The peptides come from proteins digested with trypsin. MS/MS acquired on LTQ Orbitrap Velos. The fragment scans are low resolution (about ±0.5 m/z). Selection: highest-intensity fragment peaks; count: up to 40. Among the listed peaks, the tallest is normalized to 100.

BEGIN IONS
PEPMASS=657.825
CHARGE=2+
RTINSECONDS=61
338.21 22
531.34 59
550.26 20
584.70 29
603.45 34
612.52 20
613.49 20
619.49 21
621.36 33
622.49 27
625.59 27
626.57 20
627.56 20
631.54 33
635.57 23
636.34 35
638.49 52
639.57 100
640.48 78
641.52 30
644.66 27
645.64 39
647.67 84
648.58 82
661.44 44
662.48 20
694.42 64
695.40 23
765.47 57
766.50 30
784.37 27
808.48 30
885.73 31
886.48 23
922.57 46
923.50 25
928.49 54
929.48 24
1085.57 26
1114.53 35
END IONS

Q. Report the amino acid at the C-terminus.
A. Arginine, symbol R.

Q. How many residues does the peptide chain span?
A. The peptide has 11 residues.

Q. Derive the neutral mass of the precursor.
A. 1313.635 Da, i.e. (m/z − 1.00728) × 2.

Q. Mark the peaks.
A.
m/z 531.34: y(4)
m/z 550.26: b(5)
m/z 621.36: b(6)
m/z 694.42: y(5)
m/z 695.40: y(5) isotope
m/z 765.47: y(6)
m/z 766.50: y(6) isotope
m/z 784.37: b(7)
m/z 928.49: y(7)
m/z 929.48: y(7) isotope
m/z 1114.53: y(9)

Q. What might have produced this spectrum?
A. ISGEYAYGWLR (near certain)

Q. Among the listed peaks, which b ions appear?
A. b5, b6 and b7.

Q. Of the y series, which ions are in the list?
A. y4, y5, y6, y7 and y9.